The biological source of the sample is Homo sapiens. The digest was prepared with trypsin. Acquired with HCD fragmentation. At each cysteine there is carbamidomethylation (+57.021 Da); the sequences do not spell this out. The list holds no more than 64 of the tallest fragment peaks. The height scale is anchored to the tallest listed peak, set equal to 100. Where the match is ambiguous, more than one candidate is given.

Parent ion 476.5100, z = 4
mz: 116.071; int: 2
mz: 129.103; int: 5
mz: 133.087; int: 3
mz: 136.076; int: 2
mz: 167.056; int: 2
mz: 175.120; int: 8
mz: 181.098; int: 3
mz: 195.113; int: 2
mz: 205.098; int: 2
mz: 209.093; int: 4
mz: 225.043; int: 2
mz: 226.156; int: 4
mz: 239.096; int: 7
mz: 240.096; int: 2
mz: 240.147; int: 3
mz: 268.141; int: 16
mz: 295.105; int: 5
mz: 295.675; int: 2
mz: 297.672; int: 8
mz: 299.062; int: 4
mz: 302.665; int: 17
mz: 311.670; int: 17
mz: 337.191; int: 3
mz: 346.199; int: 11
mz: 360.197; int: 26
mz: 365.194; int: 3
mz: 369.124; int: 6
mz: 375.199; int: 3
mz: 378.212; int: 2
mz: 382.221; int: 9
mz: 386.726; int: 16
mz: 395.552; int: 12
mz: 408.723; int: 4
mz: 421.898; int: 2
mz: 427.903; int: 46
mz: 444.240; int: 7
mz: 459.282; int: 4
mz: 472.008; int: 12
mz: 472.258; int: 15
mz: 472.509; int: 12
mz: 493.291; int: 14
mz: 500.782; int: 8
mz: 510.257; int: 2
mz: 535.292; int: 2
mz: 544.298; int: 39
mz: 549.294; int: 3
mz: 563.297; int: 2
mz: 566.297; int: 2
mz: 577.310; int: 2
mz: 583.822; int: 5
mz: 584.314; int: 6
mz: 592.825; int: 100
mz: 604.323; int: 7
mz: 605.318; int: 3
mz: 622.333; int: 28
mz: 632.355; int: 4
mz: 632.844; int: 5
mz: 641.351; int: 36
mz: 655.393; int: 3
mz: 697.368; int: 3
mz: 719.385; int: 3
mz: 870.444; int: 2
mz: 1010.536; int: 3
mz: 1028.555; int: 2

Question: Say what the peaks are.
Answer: 592.825 [y10^2], 427.903 [y11^3], 544.298 [y9^2], 641.351 [y11^2], 622.333 [b5], 360.197 [b6^2], 302.665 [b5-18^2], 311.670 [b5^2], 386.726 [y6^2], 268.141 [b2], 472.258 [prec-17^4], 493.291 [b4], 395.552 [y10^3], 472.509 [prec-17^4 isotope], 472.008 [prec-18^4], 175.120 [y1], 500.782 [y8^2], 604.323 [b5-18], 444.240 [y7^2], 584.314 [y10-17^2], 632.844 [y11-17^2], 583.822 [y10-18^2], 408.723 [b7^2], 226.156 [internal PK], 240.147 [a2], 365.194 [b3], 719.385 [b6], 375.199 [y3], 535.292 [y9-18^2], 870.444 [y7-17], 378.212 [y6-17^2], 510.257 [internal PPSLD], 566.297 [b10^2], 195.113 [internal PP]

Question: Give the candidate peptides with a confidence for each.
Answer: [Gln->pyro-Glu]-QRPKEPPSLDQLRAER
Assignment confidence: 0.99